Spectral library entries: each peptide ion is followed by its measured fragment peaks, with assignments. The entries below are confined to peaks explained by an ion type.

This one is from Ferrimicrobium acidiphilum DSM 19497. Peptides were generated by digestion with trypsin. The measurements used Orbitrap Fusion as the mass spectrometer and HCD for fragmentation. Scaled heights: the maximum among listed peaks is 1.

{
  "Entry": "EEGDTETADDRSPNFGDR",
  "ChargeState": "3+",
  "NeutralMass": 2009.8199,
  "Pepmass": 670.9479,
  "mz_values": [175.118,231.097,241.081,259.093,413.130,474.734,514.177,532.249,589.763,625.284,675.806,705.332,731.322,740.327,790.852,848.359,867.870,868.366,876.873],
  "intensity_values": [0.04,0.09,0.08,0.04,0.06,0.09,0.12,0.25,0.17,0.28,1.00,0.05,0.15,0.53,0.53,0.11,0.05,0.08,0.70],
  "label": ["y1","a2","b2-H2O","b2","b4-H2O","y8 2+","b5-H2O","y9 2+","y10 2+","y11 2+","y12 2+","y6","y13-H2O 2+","y13 2+","y14 2+","y15 2+","y16-H2O 2+","y16-NH3 2+","y16 2+"]
}
Estimated confidence: 0.99

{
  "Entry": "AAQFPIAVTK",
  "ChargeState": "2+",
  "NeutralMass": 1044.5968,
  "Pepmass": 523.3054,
  "mz_values": [101.070,115.086,129.102,143.081,147.112,183.149,200.102,211.143,243.143,248.138,248.161,271.140,276.135,282.181,314.704,347.227,381.249,390.212,418.207,418.266,429.250,443.263,482.297,531.349,610.390,628.404,775.472,885.516,886.505,903.532],
  "intensity_values": [0.32,0.14,0.04,0.22,0.04,0.04,0.10,0.03,0.03,0.07,0.09,0.36,0.04,0.12,0.19,0.08,0.13,0.05,0.04,0.15,0.04,0.32,0.05,0.05,0.03,1.00,0.70,0.03,0.17,0.09],
  "label": ["imm Q","a2","y1-H2O","b2","y1","internal-PI-CO","internal-AQ","internal-PI","a3","internal-QF-CO","y2","b3","internal-QF","internal-PIA","y6 2+","y3","internal-PIAV","a4","b4","y4","internal-FPIA","y8-H2O 2+","internal-PIAVT","y5","y6-H2O","y6","y7","y8-H2O","y8-NH3","y8"]
}
Estimated confidence: 0.99

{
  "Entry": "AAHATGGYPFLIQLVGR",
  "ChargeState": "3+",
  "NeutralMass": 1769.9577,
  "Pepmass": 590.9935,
  "mz_values": [217.134,232.140,245.128,331.210,351.175,358.211,365.171,413.698,444.295,487.233,521.824,543.773,544.276,555.329,566.271,572.354,685.439,701.341,729.335,798.522,945.586,973.457,1086.542],
  "intensity_values": [0.07,0.15,0.10,0.27,0.13,0.10,0.06,0.43,0.43,0.19,0.12,0.11,0.11,0.15,0.20,0.94,0.87,0.21,1.00,0.60,0.21,0.76,0.36],
  "label": ["internal-PF-CO","y2","internal-PF","y3","b4","internal-PFL","b8 2+","b9 2+","y4","b10 2+","y9 2+","b11 2+","b11 2+ iso1","y5-NH3","b7","y5","y6","a8","b8","y7","y8","b10","b11"]
}
Estimated confidence: 0.99

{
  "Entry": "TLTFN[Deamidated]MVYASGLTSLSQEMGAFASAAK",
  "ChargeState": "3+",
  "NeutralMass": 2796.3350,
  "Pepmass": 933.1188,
  "mz_values": [187.144,215.139,218.149,289.187,316.187,376.220,447.256,560.275,594.325,665.362,691.315,709.325,722.384,790.381,808.396,853.426,953.444,964.457,971.455,982.467,1024.485,1042.495,1093.504,1110.529,1168.537,1180.541,1186.549,1197.558,1299.627,1310.638,1397.671,1498.714,1499.724],
  "intensity_values": [0.23,0.18,0.09,0.09,0.10,0.29,0.18,0.08,0.27,0.17,0.15,0.12,0.87,0.23,0.20,0.64,0.10,0.08,0.11,0.66,0.11,0.12,0.18,0.37,0.20,0.14,0.12,1.00,0.12,0.19,0.24,0.16,0.17],
  "label": ["a2","b2","y2","y3","b3","y4","y5","b5-H2O","y6","y7","b6-H2O","b6","y8","b7-H2O","b7","y9","b8-H2O","y10-H2O","b8","y10","b9-H2O","b9","y11-NH3","y11","b11-H2O","y12-NH3","b11","y12","b12","y13","y14","y15","y15 iso1"]
}
Estimated confidence: 0.98